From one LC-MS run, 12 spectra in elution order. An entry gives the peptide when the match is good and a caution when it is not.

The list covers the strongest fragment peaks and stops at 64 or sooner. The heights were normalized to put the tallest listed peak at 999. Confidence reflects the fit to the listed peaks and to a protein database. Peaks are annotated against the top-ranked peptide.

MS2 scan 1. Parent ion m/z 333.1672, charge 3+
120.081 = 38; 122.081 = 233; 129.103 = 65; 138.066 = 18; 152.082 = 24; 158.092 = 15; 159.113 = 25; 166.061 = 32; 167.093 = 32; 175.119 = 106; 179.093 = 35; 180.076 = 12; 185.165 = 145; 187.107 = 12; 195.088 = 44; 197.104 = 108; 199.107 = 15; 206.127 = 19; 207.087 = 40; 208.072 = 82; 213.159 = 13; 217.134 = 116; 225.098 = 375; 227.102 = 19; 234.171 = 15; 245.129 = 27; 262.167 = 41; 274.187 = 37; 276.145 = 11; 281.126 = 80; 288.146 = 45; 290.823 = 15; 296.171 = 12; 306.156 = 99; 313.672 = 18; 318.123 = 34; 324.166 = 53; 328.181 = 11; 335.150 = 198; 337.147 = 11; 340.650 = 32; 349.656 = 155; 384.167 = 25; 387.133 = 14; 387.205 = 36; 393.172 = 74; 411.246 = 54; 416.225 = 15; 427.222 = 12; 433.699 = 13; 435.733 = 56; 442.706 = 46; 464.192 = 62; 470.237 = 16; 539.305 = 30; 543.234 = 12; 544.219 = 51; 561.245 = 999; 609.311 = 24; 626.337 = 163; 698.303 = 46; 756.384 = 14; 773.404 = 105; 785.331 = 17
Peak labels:
y1 +R: 175.119
y2 +C[Carbamidomethyl]: 335.150
y3 +E: 464.192
y4 +P: 561.245
y4²⁺: 281.126
y5 +H: 698.303
y5²⁺: 349.656
y6 +S: 785.331
y6²⁺: 393.172
y7²⁺ +V: 442.706
b2 +LV: 213.159
y1-NH3: 158.092
y2-NH3: 318.123
y4-H2O: 543.234
y4-NH3: 544.219
y5-H2O²⁺: 340.650
y6-H2O²⁺: 384.167
y7-H2O²⁺: 433.699
a2: 185.165
VS-CO internal: 159.113
VS internal: 187.107
SH-CO internal: 197.104
PE-CO internal: 199.107
SH-H2O internal: 207.087
SH internal: 225.098
PE internal: 227.102
VSH-H2O internal: 306.156
VSH internal: 324.166
PEC[Carbamidomethyl] internal: 387.133
Sequence: LVSHPEC[Carbamidomethyl]R
Confidence in the match: 99%
Close rivals: n/a
PTMs: carbamidomethylation on C7; Matched intensity: 65%; Bond coverage: 7 of 7

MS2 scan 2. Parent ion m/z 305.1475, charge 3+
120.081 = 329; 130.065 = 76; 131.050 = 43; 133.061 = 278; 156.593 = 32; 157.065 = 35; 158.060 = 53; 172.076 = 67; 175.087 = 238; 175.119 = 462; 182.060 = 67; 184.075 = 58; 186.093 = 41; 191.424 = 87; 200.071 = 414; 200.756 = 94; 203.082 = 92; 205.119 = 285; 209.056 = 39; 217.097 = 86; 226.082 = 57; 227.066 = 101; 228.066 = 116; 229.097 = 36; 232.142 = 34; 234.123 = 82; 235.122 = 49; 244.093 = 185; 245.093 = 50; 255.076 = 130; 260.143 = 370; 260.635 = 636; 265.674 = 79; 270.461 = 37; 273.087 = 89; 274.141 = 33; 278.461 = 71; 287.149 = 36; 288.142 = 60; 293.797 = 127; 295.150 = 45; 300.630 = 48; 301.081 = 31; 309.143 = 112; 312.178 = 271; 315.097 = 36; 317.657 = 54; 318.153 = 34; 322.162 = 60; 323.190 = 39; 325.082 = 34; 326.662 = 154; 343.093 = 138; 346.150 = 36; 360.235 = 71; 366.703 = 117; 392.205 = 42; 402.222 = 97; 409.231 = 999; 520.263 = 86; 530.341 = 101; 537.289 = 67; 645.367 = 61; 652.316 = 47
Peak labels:
y1 +R: 175.119
y2 +H: 312.178
y2²⁺: 156.593
y3 +P: 409.231
y3²⁺: 205.119
y4 +Q: 537.289
y5 +D: 652.316
y5²⁺: 326.662
y2-NH3: 295.150
y3-NH3: 392.205
y4-NH3: 520.263
y4-NH3²⁺: 260.635
y5-H2O²⁺: 317.657
y5-NH3²⁺: 318.153
b2-NH3: 245.093
a2: 234.123
DQ internal: 244.093
F immonium: 120.081
Sequence: NFDQPHR
Confidence in the match: 99%
Close rivals: n/a
PTMs: none; Matched intensity: 48%; Bond coverage: 5 of 6

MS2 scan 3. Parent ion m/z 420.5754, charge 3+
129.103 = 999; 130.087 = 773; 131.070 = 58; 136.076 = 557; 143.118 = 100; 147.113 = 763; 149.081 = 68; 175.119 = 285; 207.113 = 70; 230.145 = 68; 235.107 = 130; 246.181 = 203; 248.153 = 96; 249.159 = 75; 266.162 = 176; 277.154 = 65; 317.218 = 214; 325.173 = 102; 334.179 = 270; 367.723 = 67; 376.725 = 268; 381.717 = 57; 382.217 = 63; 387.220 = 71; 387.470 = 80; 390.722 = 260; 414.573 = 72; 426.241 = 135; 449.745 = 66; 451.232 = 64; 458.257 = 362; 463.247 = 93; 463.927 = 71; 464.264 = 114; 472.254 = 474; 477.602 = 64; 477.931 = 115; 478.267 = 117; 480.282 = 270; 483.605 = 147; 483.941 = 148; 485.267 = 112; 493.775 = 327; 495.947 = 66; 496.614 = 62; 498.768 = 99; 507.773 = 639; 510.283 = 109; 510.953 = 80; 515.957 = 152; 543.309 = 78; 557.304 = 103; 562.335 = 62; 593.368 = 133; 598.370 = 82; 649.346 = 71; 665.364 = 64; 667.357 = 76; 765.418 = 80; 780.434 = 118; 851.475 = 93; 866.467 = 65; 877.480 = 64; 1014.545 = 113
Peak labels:
y1 +K: 147.113
y2 +V: 246.181
y3 +A: 317.218
y4 +Y: 480.282
y5 +L: 593.368
y7 +GD: 765.418
y8 +T: 866.467
b2 +HK: 266.162
b4²⁺ +KT: 248.153
b6 +GD: 667.357
b6²⁺: 334.179
b7 +L: 780.434
b7²⁺: 390.722
b8²⁺ +Y: 472.254
b9 +A: 1014.545
b9²⁺: 507.773
b10²⁺ +V: 557.304
y1-H2O: 129.103
y1-NH3: 130.087
b6-H2O: 649.346
b6-H2O²⁺: 325.173
b7-H2O²⁺: 381.717
b9-H2O²⁺: 498.768
parent-H2O³⁺: 414.573
YA-CO internal: 207.113
YA internal: 235.107
LY-CO internal: 249.159
LY internal: 277.154
Y immonium: 136.076
Sequence: HKKTGDLYAVK
Confidence in the match: 99%
Close rivals: n/a
PTMs: none; Matched intensity: 64%; Bond coverage: 8 of 10

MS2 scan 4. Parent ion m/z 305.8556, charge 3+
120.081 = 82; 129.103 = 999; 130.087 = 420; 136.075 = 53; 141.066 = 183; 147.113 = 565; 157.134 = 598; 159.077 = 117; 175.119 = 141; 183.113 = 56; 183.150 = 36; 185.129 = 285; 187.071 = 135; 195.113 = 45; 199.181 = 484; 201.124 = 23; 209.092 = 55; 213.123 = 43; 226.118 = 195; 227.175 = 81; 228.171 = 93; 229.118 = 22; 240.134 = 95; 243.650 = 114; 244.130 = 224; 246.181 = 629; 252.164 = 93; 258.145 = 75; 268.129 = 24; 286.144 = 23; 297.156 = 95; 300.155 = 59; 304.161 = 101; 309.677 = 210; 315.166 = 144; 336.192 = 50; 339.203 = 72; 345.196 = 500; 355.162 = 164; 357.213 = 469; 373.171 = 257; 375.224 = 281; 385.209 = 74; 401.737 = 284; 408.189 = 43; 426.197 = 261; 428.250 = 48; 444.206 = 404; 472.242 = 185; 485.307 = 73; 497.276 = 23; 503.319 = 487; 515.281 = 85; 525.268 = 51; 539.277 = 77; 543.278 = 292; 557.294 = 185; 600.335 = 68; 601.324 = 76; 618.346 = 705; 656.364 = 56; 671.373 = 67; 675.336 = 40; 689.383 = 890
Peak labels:
y1 +K: 147.113
y2 +V: 246.181
y3 +E: 375.224
y4 +K: 503.319
y4²⁺: 252.164
y5 +D: 618.346
y5²⁺: 309.677
y6 +A: 689.383
y6²⁺: 345.196
y7²⁺ +L: 401.737
b2 +IL: 227.175
y1-H2O: 129.103
y1-NH3: 130.087
y2-H2O: 228.171
y3-H2O: 357.213
y4-H2O: 485.307
y4-NH3²⁺: 243.650
y5-H2O: 600.335
y5-NH3: 601.324
y6-H2O: 671.373
y6-H2O²⁺: 336.192
a2: 199.181
LA-CO internal: 157.134
AD-CO internal: 159.077
LA internal: 185.129
AD internal: 187.071
EV-CO internal: 201.124
EV internal: 229.118
KE-H2O internal: 240.134
DK internal: 244.130
KE internal: 258.145
LAD internal: 300.155
ADK internal: 315.166
DKE-H2O internal: 355.162
DKE internal: 373.171
LADK internal: 428.250
ADKE internal: 444.206
DKEV internal: 472.242
Sequence: ILADKEVK
Confidence in the match: 99%
Close rivals: n/a
PTMs: none; Matched intensity: 81%; Bond coverage: 7 of 7

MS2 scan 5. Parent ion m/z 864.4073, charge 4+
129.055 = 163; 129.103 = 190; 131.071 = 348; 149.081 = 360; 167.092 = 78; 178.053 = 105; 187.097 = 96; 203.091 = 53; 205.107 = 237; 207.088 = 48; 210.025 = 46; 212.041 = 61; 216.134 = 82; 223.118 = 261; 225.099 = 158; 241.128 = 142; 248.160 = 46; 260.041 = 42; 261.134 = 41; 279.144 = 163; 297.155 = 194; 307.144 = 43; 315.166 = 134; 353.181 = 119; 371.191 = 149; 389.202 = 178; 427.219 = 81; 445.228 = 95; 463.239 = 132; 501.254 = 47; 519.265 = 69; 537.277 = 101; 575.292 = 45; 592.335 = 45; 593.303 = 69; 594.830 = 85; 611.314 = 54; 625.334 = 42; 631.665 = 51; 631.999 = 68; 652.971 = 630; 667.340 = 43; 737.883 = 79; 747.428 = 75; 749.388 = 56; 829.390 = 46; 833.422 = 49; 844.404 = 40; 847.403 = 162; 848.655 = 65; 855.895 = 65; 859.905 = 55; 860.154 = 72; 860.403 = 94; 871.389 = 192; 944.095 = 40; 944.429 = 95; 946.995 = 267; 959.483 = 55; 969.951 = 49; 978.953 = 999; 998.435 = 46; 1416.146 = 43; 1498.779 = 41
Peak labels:
y2 +C[Carbamidomethyl]K: 307.144
y25³⁺: 944.095
b2 +HS: 225.099
b6: 625.334
y1-H2O: 129.103
b2-H2O: 207.088
b8-H2O: 833.422
b26-NH3²⁺: 1416.146
parent-H2O⁴⁺: 859.905
parent-NH3⁴⁺: 860.154
parent-NH3⁴⁺ M+1: 860.403
y25³⁺ M+1: 944.429
Sequence: HSTTVVPEHAAHQGATRPSLENHDQM[Oxidation]SVNC[Carbamidomethyl]K
Confidence in the match: 60%
Close rivals: something unlisted 40%

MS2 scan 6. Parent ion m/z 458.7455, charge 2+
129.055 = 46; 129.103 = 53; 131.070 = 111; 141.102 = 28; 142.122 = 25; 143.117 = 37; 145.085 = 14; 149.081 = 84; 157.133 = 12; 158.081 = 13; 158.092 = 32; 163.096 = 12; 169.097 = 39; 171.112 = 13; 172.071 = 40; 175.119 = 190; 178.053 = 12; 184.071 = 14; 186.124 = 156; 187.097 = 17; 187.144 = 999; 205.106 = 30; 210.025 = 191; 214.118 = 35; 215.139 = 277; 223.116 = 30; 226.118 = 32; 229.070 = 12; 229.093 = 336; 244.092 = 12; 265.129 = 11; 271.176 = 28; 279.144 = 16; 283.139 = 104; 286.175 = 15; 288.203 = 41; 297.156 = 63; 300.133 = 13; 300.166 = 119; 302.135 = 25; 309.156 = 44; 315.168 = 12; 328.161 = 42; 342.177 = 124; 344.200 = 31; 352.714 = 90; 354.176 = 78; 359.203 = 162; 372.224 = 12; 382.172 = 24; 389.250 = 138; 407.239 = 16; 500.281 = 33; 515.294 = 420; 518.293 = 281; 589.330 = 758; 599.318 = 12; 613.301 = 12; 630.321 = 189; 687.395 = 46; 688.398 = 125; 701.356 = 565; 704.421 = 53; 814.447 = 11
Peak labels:
y1 +R: 175.119
y2 +L: 288.203
y3 +T: 389.250
y4 +E: 518.293
y5 +A: 589.330
y6 +V: 688.398
b3 +GGN: 229.093
b4 +V: 328.161
y1-NH3: 158.092
y2-NH3: 271.176
y3-NH3: 372.224
y4-H2O: 500.281
b5-NH3: 382.172
a4: 300.166
AET internal: 302.135
GNVA internal: 342.177
Sequence: GGNVAETLR
Confidence in the match: 99%
Close rivals: n/a
PTMs: none; Matched intensity: 35%; Bond coverage: 6 of 8

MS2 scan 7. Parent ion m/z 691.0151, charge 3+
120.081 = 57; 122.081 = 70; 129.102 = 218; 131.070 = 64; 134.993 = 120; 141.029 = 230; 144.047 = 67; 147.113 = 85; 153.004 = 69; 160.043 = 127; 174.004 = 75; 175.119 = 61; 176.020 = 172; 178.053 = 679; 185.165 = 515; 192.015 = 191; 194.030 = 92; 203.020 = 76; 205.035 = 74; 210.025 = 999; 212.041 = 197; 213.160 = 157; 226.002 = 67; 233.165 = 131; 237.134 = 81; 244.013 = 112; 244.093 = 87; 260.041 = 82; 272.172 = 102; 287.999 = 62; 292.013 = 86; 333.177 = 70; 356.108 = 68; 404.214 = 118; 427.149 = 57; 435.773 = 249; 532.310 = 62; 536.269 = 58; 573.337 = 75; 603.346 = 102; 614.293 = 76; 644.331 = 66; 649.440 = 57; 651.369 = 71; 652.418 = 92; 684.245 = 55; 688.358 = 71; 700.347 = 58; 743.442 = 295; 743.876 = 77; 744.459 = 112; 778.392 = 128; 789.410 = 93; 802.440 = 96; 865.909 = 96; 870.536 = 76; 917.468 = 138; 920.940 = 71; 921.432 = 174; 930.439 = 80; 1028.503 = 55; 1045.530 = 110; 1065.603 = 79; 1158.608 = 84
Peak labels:
y1 +K: 147.113
y3 +GE: 333.177
y4 +A: 404.214
y5 +K: 532.310
y6 +A: 603.346
y8 +AQ: 802.440
y9 +D: 917.468
y10 +Q: 1045.530
y11 +L: 1158.608
y12²⁺ +E: 644.331
y14²⁺ +AQ: 743.876
y16²⁺ +DE: 865.909
b2 +LV: 213.160
y1-H2O: 129.102
y10-NH3: 1028.503
y17-H2O²⁺: 920.940
y17-NH3²⁺: 921.432
a2: 185.165
Sequence: LVQDEAQELQDAQAKAGEK
Confidence in the match: 99%
Close rivals: n/a
PTMs: none; Matched intensity: 27%; Bond coverage: 13 of 18

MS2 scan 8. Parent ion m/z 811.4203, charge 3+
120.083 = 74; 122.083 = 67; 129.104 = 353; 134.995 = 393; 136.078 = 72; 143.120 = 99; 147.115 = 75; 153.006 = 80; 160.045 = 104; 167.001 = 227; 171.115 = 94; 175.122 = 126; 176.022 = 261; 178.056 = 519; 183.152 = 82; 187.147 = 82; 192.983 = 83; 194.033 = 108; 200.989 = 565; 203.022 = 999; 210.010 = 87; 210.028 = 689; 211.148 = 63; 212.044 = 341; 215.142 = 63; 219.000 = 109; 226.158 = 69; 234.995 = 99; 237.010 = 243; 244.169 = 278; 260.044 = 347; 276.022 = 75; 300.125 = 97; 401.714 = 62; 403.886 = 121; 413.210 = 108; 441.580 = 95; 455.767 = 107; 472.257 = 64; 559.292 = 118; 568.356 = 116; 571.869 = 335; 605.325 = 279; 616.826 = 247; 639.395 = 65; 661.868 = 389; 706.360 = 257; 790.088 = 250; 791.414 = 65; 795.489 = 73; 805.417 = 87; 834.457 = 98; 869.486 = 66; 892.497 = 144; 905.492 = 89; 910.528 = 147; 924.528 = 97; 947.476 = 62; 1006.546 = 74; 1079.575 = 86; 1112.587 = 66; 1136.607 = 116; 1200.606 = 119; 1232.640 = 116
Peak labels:
y1 +R: 175.122
y4 +PAE: 472.257
y5 +S: 559.292
y6 +F: 706.360
y7 +K: 834.457
y8 +A: 905.492
y9 +T: 1006.546
y11 +PE: 1232.640
y11²⁺: 616.826
b7: 795.489
b8 +E: 924.528
b10 +M[Oxidation]E: 1200.606
b10-CH4SO: 1136.607
parent-CH4SO³⁺: 790.088
parent-H2O³⁺: 805.417
F immonium: 120.083
Sequence: SPVRELLEM[Oxidation]EPETAKFSPAER
Confidence in the match: 90%
Close rivals: n/a
PTMs: oxidation on M9; Matched intensity: 18%; Bond coverage: 10 of 20

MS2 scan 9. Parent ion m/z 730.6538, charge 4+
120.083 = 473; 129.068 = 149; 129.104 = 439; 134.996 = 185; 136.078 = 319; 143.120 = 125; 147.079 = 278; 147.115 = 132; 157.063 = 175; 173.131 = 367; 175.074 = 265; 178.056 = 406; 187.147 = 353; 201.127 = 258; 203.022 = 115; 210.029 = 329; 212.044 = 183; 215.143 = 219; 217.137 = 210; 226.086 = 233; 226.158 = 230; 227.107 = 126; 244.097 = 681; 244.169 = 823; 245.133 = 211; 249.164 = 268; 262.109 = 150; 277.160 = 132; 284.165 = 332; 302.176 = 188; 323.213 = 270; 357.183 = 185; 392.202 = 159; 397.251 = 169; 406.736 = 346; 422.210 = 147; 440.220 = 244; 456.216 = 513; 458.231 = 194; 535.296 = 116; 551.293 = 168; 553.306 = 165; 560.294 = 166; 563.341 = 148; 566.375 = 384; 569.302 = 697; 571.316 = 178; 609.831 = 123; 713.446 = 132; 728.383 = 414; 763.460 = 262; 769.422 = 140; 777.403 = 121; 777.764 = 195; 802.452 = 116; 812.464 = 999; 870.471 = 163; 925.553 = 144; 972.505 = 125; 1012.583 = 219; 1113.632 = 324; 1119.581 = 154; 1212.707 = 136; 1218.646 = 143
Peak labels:
y1 +K: 147.115
y2 +P: 244.169
y7: 812.464
y7²⁺: 406.736
y8 +L: 925.553
y9 +S: 1012.583
y10 +T: 1113.632
y11 +V: 1212.707
y14²⁺ +PFF: 802.452
y20³⁺: 777.764
b2 +SS: 175.074
b3 +S: 262.109
y1-H2O: 129.104
y2-H2O: 226.158
b2-H2O: 157.063
b3-H2O: 244.097
b4-H2O: 357.183
b5-H2O: 458.231
b6-H2O: 571.316
a2: 147.079
SLT-H2O internal: 284.165
SLT internal: 302.176
PPK internal: 323.213
PFF internal: 392.202
PDDK internal: 456.216
PDDKI internal: 569.302
PPKYNQ internal: 728.383
F immonium: 120.083
Y immonium: 136.078
Sequence: SSSLTLPPKYNQPFFVTSLPDDKIPK
Confidence in the match: 90%
Close rivals: n/a
PTMs: none; Matched intensity: 58%; Bond coverage: 11 of 25

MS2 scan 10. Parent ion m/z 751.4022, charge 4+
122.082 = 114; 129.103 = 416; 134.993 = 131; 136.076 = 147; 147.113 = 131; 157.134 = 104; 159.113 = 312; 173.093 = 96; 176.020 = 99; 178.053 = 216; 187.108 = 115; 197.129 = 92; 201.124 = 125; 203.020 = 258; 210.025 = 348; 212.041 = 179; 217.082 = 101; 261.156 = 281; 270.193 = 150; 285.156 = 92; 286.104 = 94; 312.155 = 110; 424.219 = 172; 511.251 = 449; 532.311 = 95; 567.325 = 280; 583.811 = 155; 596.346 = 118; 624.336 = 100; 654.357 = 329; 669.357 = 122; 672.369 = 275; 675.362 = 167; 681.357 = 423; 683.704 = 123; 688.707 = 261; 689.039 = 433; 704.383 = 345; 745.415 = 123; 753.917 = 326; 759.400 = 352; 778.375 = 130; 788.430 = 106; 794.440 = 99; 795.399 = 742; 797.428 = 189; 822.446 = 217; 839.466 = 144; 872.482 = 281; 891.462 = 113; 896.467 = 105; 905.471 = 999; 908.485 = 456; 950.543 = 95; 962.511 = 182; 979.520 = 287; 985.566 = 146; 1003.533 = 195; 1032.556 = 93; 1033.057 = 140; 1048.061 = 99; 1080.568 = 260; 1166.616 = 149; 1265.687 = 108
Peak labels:
y1 +K: 147.113
y2 +N: 261.156
y3 +Y: 424.219
y4 +S: 511.251
y5 +L: 624.336
y6 +G: 681.357
y7 +N: 795.399
y8 +I: 908.485
y9 +A: 979.520
y10 +T: 1080.568
b2 +RL: 270.193
b5 +PAE: 567.325
b6 +S: 654.357
b8 +PA: 822.446
b9 +K: 950.543
b10²⁺ +L: 532.311
b11²⁺ +Q: 596.346
b13²⁺ +SE: 704.383
b14²⁺ +V: 753.917
b15²⁺ +S: 797.428
b17²⁺ +TD: 905.471
b19³⁺ +LT: 675.362
b20²⁺ +A: 1048.061
y1-H2O: 129.103
y7-NH3: 778.375
y8-NH3: 891.462
y22-NH3²⁺: 1166.616
b15-H2O²⁺: 788.430
b17-H2O²⁺: 896.467
b19-H2O²⁺: 1003.533
VS-CO internal: 159.113
TA internal: 173.093
VS internal: 187.108
LS internal: 201.124
ES internal: 217.082
ING internal: 285.156
Y immonium: 136.076
Sequence: RLPAESPAKLQSEVSTDLTAINGLSYNK
Confidence in the match: 99%
Close rivals: n/a
PTMs: none; Matched intensity: 65%; Bond coverage: 21 of 27

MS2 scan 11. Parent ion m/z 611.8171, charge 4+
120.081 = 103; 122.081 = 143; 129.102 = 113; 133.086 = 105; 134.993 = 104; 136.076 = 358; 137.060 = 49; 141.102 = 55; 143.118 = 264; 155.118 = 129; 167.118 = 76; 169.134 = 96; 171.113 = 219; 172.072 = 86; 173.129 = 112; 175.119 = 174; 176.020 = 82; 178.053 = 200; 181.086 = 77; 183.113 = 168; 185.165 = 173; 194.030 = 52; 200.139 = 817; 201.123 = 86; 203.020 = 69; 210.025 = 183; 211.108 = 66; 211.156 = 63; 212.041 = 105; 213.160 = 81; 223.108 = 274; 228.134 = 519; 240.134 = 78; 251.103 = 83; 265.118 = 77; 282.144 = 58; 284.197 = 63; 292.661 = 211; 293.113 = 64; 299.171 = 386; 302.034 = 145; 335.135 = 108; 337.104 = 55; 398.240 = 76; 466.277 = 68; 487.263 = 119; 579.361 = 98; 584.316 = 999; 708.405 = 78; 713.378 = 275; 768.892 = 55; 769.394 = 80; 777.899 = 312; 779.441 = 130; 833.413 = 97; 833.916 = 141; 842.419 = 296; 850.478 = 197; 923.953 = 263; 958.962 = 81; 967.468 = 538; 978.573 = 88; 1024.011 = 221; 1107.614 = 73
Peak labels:
y1 +R: 175.119
y3 +YK: 466.277
y4 +L: 579.361
y5 +E: 708.405
y6 +A: 779.441
y7 +A: 850.478
y8 +K: 978.573
y9 +E: 1107.614
y12²⁺ +GNF: 713.378
y13²⁺ +E: 777.899
y14²⁺ +E: 842.419
y15²⁺ +Y: 923.953
y16²⁺ +S: 967.468
y17²⁺ +L: 1024.011
b2 +NL: 228.134
b3 +A: 299.171
b4 +V: 398.240
b15²⁺: 833.413
y13-H2O²⁺: 768.892
y13-NH3²⁺: 769.394
y16-NH3²⁺: 958.962
b2-NH3: 211.108
b3-NH3: 282.144
a2: 200.139
AV-CO internal: 143.118
AV internal: 171.113
GN internal: 172.072
LS-CO internal: 173.129
LS-H2O internal: 183.113
VL-CO internal: 185.165
LS internal: 201.123
VL internal: 213.160
SY-CO internal: 223.108
SY internal: 251.103
YE-CO internal: 265.118
LAV internal: 284.197
YE internal: 293.113
F immonium: 120.081
Y immonium: 136.076
b15²⁺ M+1: 833.916
Sequence: NLAVLSYEEGNFEKAAELYKR
Confidence in the match: 99%
Close rivals: n/a
PTMs: none; Matched intensity: 68%; Bond coverage: 16 of 20

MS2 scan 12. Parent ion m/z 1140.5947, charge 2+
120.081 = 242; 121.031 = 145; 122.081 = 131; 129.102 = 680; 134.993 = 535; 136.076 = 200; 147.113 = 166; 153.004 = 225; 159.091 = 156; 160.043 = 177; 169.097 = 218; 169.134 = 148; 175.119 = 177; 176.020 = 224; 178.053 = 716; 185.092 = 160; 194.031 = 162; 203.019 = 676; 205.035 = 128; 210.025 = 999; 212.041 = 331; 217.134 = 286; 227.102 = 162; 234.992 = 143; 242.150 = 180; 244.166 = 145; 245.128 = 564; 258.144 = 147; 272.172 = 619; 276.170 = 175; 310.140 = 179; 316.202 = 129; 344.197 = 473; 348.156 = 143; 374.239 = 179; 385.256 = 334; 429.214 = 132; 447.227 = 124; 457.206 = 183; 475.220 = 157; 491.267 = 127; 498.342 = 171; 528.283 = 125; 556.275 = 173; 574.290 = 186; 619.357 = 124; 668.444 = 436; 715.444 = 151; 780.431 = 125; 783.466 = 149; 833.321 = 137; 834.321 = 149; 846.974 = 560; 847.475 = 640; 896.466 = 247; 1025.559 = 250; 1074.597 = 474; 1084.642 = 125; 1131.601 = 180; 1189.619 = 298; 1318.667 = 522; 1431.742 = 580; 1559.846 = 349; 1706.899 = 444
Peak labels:
y1 +R: 175.119
y2 +P: 272.172
y3 +I: 385.256
y4 +I: 498.342
y6 +AV: 668.444
y7 +D: 783.466
y9 +YQ: 1074.597
y10 +D: 1189.619
y11 +E: 1318.667
y12 +L: 1431.742
y13 +K: 1559.846
y13²⁺: 780.431
y14 +F: 1706.899
y17²⁺ +PFV: 1025.559
b4: 475.220
b5 +V: 574.290
b3-H2O: 310.140
b4-H2O: 457.206
b5-H2O: 556.275
a4: 447.227
parent-H2O²⁺: 1131.601
PFV internal: 344.197
PFVF internal: 491.267
PFVFK internal: 619.357
F immonium: 120.081
Y immonium: 136.076
Sequence: ETPFVFKLEDYQDAVIIPR
Confidence in the match: 99%
Close rivals: n/a
PTMs: none; Matched intensity: 41%; Bond coverage: 14 of 18

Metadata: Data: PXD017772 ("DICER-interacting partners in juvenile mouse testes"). Derived from Mus musculus. Sample conditions: material: testis lysate; time: 17-18 days postpartum; treatment: anti-DICER immunoprecipitation; extract: immunoprecipitate, on-bead trypsin digest. The peptides result from digestion with trypsin. Acquired on Q Exactive HF-X with HCD.